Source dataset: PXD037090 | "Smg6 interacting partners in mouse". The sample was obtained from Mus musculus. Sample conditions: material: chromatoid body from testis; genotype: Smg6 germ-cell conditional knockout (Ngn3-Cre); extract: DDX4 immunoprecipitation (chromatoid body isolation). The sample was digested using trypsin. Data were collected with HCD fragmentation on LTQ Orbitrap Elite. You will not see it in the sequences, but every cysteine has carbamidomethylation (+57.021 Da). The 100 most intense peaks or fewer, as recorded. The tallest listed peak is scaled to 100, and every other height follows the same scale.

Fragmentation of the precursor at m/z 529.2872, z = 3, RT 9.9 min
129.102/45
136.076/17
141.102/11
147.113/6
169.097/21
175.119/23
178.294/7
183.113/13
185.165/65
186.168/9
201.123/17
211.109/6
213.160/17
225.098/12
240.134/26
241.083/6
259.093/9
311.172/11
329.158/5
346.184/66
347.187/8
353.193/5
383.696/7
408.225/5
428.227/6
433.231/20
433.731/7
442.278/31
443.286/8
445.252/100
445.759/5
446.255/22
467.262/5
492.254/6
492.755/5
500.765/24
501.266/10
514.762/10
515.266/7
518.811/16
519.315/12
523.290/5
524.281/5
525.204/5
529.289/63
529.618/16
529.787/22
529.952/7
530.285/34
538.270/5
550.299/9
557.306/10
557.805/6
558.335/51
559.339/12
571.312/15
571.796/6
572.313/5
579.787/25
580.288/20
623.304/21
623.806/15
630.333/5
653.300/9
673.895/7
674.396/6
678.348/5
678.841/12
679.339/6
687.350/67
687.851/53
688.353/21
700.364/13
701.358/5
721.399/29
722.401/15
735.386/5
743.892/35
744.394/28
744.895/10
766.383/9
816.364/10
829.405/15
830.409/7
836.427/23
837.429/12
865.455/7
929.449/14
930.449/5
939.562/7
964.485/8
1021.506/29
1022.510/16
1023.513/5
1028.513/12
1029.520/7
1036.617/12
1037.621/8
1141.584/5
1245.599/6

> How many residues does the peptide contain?
Length: 14 residues.

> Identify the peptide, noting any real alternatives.
* VLKSHGQDYLVGNR 99%

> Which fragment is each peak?
- 175.119: y1 +R
- 346.184: y3 +GN
- 445.252: y4 +V
- 558.335: y5 +L
- 721.399: y6 +Y
- 836.427: y7 +D
- 964.485: y8 +Q
- 1021.506: y9 +G
- 579.787: y10²⁺ +H
- 1245.599: y11 +S
- 623.304: y11²⁺
- 687.350: y12²⁺ +K
- 743.892: y13²⁺ +L
- 213.160: b2 +VL
- 865.455: b8
- 433.231: b8²⁺
- 1028.513: b9 +Y
- 514.762: b9²⁺
- 329.158: y3-NH3
- 428.227: y4-NH3
- 678.348: y12-H2O²⁺
- 678.841: y12-NH3²⁺
- 735.386: y13-NH3²⁺
- 185.165: a2
- 529.289: precursor³⁺
- 225.098: internal SH
- 353.193: internal KSH
- 136.076: imm Y
- 186.168: a2 isotope
- 347.187: y3 isotope
- 433.731: b8²⁺ isotope
- 446.255: y4 isotope
- 515.266: b9²⁺ isotope
- 559.339: y5 isotope
- 580.288: y10²⁺ isotope
- 623.806: y11²⁺ isotope
- 679.339: y12-NH3²⁺ isotope
- 687.851: y12²⁺ isotope
- 688.353: y12²⁺ 2nd isotope
- 722.401: y6 isotope
- 744.394: y13²⁺ isotope
- 744.895: y13²⁺ 2nd isotope
- 837.429: y7 isotope
- 1022.510: y9 isotope
- 1023.513: y9 2nd isotope
- 1029.520: b9 isotope

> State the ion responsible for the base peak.
The annotation at m/z 445.252 is y4, which stands for the last 4 residues (VGNR), charge 1+.

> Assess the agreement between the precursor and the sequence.
Referenced to the computed m/z of 529.2864, the error is +1.6 ppm.